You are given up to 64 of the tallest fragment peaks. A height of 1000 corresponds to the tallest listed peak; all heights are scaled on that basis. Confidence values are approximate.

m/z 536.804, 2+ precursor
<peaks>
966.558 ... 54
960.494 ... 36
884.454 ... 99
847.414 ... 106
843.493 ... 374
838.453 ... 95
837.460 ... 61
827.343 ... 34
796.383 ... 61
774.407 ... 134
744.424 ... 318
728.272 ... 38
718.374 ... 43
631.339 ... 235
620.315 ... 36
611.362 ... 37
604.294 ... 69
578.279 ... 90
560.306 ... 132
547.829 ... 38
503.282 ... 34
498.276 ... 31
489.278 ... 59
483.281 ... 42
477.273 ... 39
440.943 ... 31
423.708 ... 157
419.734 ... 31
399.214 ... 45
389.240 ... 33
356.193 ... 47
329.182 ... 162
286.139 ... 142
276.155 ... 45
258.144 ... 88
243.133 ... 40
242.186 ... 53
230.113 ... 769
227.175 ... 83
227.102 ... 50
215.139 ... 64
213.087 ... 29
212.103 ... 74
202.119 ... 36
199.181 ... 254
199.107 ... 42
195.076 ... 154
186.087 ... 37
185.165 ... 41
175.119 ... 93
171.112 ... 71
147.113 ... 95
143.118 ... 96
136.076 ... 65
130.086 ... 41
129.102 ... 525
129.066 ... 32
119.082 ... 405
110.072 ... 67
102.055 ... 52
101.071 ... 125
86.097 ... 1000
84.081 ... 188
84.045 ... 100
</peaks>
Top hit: TQVLAGNIEK (0.99)
Modified residues: none
Elemental formula: C46H81N13O16
Calculated mass: 1071.5924 Da
Intensity explained: 60%
Protein: Eukaryotic translation initiation factor 3 subunit E (v1g163572, A7RWP6)
Residues: 413-422
Order taken from the database: T1-Q2
Labelled peaks: L/I immonium = 86.097, b2 = 230.113, y1-H2O = 129.102, y8 = 843.493, y7 = 744.424, y6 = 631.339, K-NH3 immonium = 84.081, b3 = 329.182, y5 = 560.306, Q immonium = 101.071, E-H2O immonium = 84.045, y1 = 147.113, y2-H2O = 258.144, b2-H2O = 212.103, internal-IE-CO = 215.139, E immonium = 102.055, internal-LAGN = 356.193, y2 = 276.155, y1-NH3 = 130.086, internal-IE = 243.133, y9-H2O++ = 477.273, a2 = 202.119, y4 = 503.282, y3 = 389.240, internal-AG = 129.066, b2-NH3 = 213.087

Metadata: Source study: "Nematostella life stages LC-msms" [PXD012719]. The sample is from Nematostella vectensis. Proteins were cut into peptides with trypsin. The instrument in this experiment was Q Exactive. Note that fragments of known charge are reported as if singly charged.